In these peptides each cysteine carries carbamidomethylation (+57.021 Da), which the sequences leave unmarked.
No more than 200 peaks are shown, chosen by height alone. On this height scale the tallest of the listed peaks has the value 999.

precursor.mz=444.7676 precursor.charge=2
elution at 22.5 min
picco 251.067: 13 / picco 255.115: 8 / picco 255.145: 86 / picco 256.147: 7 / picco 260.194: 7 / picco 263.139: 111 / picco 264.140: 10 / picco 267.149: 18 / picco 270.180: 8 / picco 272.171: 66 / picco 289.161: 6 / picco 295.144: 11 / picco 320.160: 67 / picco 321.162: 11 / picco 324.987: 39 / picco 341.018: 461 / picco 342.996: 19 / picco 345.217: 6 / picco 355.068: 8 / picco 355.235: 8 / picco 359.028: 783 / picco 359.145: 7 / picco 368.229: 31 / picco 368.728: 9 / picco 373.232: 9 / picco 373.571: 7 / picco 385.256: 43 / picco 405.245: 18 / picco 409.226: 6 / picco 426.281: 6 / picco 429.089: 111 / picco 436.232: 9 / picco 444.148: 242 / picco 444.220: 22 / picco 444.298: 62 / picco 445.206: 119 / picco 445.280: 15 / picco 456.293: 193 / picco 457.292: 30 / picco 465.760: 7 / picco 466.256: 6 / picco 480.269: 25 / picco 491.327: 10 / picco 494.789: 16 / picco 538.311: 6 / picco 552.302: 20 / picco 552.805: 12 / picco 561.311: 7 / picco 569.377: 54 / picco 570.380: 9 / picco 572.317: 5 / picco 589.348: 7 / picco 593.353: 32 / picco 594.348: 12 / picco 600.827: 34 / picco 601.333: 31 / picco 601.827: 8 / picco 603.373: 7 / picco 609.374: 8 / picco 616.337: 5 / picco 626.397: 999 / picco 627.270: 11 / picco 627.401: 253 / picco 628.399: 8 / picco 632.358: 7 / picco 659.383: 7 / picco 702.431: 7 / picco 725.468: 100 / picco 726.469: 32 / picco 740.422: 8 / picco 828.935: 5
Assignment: YVGLALPR, probability 99%
Modified residues: none
Mass error: -2.5 ppm
Bond coverage: 6 of 7
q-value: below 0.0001
Precursor neutral mass: 887.521 Da
Fragment matches:
255.145 → y2-NH3
256.147 → y2-NH3 isotope
263.139 → b2
264.140 → b2 isotope
270.180 → int VGL
272.171 → y2
320.160 → b3
321.162 → b3 isotope
355.235 → int GLAL
368.229 → y3-NH3
385.256 → y3
456.293 → y4
457.292 → y4 isotope
569.377 → y5
570.380 → y5 isotope
609.374 → y6-NH3
626.397 → y6
627.401 → y6 isotope
628.399 → y6 2nd isotope
725.468 → y7
726.469 → y7 isotope

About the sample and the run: Sample: Myxococcus xanthus. Digested with trypsin. These are HCD spectra acquired on Orbitrap Exploris 480.